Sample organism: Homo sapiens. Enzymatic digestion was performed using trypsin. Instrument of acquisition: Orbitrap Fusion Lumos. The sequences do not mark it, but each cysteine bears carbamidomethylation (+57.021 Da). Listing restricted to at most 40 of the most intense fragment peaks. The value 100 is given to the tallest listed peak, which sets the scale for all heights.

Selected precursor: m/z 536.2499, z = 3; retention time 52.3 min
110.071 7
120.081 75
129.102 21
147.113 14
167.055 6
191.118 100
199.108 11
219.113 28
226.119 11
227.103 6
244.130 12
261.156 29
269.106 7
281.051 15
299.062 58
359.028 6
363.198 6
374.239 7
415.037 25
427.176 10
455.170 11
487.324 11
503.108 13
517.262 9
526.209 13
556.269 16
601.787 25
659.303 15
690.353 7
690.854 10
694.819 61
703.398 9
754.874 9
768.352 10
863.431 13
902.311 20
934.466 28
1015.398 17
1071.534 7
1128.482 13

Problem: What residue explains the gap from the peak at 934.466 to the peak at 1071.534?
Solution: Delta = 137.068; match: histidine (H) (residue mass 137.059).

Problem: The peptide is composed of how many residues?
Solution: The peptide has 14 residues.

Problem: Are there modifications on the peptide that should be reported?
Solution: No, nothing to report.

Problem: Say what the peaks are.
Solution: H immonium 110.071, F immonium 120.081, y1-H2O 129.102, y1 147.113, a2 191.118, b2 219.113, y2-NH3 244.130, y2 261.156, int. MH 269.106, y3 374.239, int. ADMH 455.170, y4 487.324, y10²⁺ 601.787, y11²⁺ 659.303, y12²⁺ 694.819, y6 703.398, y13²⁺ 768.352, y7 863.431, y8 934.466, y9 1071.534

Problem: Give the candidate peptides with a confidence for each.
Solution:
* AFADMHACTDLLNK - secure

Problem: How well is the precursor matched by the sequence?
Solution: The error is 0.0 ppm, given a calculated m/z of 536.2499.